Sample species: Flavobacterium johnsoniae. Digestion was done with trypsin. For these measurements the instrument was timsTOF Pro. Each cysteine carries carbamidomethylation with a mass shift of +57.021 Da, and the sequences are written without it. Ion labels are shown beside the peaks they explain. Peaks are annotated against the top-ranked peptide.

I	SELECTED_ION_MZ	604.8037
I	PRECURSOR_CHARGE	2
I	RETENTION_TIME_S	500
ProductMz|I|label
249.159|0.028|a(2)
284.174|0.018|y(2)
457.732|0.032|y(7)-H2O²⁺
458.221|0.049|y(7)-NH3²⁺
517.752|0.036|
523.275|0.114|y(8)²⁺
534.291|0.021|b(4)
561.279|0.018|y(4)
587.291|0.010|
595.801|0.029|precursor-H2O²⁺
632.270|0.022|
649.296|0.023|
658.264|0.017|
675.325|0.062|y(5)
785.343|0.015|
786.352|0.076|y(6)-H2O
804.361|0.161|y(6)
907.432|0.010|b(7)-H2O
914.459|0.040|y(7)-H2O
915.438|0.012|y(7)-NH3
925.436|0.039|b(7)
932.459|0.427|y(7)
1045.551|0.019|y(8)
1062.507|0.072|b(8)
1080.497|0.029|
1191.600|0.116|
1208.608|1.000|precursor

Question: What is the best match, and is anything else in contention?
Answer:
#1 YLKENNYHK | 99%

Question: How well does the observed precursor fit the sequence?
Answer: The error is -4.7 ppm, given a calculated m/z of 604.8066.